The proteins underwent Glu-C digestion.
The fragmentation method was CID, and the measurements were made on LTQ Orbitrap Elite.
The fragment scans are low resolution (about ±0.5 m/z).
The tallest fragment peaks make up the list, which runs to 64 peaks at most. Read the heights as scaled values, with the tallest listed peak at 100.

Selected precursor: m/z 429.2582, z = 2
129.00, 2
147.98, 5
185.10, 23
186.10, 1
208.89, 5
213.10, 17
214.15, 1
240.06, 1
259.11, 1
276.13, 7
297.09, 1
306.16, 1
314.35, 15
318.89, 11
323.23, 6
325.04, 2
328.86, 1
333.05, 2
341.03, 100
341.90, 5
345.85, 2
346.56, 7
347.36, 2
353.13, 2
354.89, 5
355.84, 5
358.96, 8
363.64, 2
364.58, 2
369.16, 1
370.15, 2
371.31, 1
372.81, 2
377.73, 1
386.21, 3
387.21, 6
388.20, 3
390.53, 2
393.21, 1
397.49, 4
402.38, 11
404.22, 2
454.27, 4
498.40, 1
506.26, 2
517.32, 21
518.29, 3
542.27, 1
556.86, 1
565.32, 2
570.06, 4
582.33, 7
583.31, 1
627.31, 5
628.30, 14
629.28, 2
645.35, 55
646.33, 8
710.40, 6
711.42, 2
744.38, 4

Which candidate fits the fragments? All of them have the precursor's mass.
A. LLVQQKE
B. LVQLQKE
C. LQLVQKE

Answer: B

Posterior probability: 0.99
Peak identities: {"y1": 147.98, "a2": 185.10, "b2": 213.10, "y2": 276.13, "y5-H2O^2": 314.35, "b3-H2O": 323.23, "b3": 341.03, "y6^2": 372.81, "y3-H2O": 386.21, "y3-NH3": 387.21, "y3": 404.22, "b4": 454.27, "y4": 517.32, "y4+i": 518.29, "b5": 582.33, "b5+i": 583.31, "y5-H2O": 627.31, "y5-NH3": 628.30, "y5-NH3+i": 629.28, "y5": 645.35, "y5+i": 646.33, "b6": 710.40, "b6+i": 711.42, "y6": 744.38}